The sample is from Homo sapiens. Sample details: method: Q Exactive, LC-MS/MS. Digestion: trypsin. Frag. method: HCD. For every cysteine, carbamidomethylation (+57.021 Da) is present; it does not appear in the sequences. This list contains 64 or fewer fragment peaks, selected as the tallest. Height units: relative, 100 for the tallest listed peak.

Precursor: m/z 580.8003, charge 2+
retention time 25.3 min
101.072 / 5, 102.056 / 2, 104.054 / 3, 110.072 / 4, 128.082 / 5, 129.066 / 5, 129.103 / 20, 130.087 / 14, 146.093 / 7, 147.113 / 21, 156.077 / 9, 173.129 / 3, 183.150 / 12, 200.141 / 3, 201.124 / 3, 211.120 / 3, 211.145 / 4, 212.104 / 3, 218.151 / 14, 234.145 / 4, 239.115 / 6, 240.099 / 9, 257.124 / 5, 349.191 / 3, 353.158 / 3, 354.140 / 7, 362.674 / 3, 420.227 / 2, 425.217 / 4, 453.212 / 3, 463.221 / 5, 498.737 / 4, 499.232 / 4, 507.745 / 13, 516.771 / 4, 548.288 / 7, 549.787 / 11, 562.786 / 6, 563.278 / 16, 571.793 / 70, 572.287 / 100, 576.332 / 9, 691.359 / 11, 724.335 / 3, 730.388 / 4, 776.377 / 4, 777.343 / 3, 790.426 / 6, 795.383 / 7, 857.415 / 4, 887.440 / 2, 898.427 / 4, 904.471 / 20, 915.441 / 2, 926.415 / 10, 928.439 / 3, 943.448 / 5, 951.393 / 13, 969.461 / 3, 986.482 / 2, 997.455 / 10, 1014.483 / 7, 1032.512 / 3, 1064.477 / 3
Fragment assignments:
147.113: y_1 +K
218.151: y_2 +A
349.191: y_3 +M
420.227: y_4 +A
576.332: y_5 +R
691.359: y_6 +D
790.426: y_7 +V
904.471: y_8 +N
516.771: y_9++ +Q
257.124: b_2 +QQ
943.448: b_8
1014.483: b_9 +A
507.745: b_9++
129.103: y_1-H2O
130.087: y_1-NH3
200.141: y_2-H2O
201.124: y_2-NH3
887.440: y_8-NH3
239.115: b_2-H2O
240.099: b_2-NH3
353.158: b_3-H2O
354.140: b_3-NH3
453.212: b_4-NH3
724.335: b_6-NH3
362.674: b_6-NH3++
795.383: b_7-NH3
926.415: b_8-NH3
463.221: b_8-H2O++
997.455: b_9-NH3
498.737: b_9-H2O++
499.232: b_9-NH3++
101.072: a_1
986.482: a_9
571.793: precursor-H2O++
572.287: precursor-NH3++
104.054: imm M
Leading candidate: QQNVDRAMAK - firm, 99%
Modified residues: none
Error: +8.0 ppm
Source protein: Dehydrogenase/reductase SDR family member 2, mitochondrial (DHRS2, Q13268)
Protein positions: 70-79
Species: Homo sapiens
Order not fixed by the main ion series: none